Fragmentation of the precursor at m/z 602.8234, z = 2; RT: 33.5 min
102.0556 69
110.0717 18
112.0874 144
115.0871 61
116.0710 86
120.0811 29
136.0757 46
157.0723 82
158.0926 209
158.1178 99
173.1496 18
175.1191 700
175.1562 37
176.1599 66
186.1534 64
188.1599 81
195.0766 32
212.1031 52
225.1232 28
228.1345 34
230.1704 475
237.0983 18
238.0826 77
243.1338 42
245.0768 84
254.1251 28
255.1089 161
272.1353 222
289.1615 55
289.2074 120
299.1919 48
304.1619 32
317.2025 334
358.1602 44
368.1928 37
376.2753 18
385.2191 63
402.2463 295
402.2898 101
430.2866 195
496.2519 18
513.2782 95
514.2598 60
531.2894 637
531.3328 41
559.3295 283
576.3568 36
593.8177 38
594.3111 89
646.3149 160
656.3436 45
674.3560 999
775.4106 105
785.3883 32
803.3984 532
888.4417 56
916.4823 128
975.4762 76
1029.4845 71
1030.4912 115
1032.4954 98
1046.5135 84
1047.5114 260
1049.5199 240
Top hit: [TMT6plex]-SIEDELNR (strong); else [TMT6plex]-SLEDEINR (very weak)
Modifications: a TMT 6/10/11-plex tag on the N-terminus
Formula: C47[13C]4H86N13[15N]O19
Theoretical neutral mass: 1203.6298 Da
Precursor mass error: +2.0 ppm
Explained intensity: 74%
Cleavages seen: 7 of 7
Observed mass: 1203.632 Da
Fragment assignments for the leading candidate: b4 at 674.36 | y1 at 175.12 | y4 at 531.29 | b5 at 803.40 | tag ion at 230.17 | b1 at 317.20 | y3 at 402.25 | b3 at 559.33 | y2-NH3 at 272.14 | y1-NH3 at 158.09 | b2 at 430.29 | y5 at 646.31 | R-NH3 immonium at 112.09 | b6 at 916.48 | a1 at 289.21 | a2 at 402.29 | y4-H2O at 513.28 | p-NH3^2+ at 594.31 | int(ED) at 245.08 | E immonium at 102.06 | y3-NH3 at 385.22 | y4-NH3 at 514.26 | y7 at 888.44 | y2 at 289.16 | b4-H2O at 656.34 | int(IED) at 358.16 | int(IE) at 243.13 | a3 at 531.33 | p-H2O^2+ at 593.82 | int(LN) at 228.13 | b5-H2O at 785.39 | int(IE-H2O) at 225.12

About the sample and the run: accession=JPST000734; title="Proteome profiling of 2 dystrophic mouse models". The sample comes from Mus musculus. Sample conditions: strain: C57BL/6 background; material: tibialis anterior muscle; health: mixed: healthy and Duchenne muscular dystrophy models; multiplexed genotypes: wild type, mdx, mdx52 (3 mice each); fraction: IEF fraction 21. Proteins were digested with trypsin. Precursors were fragmented using HCD; instrument: Q Exactive.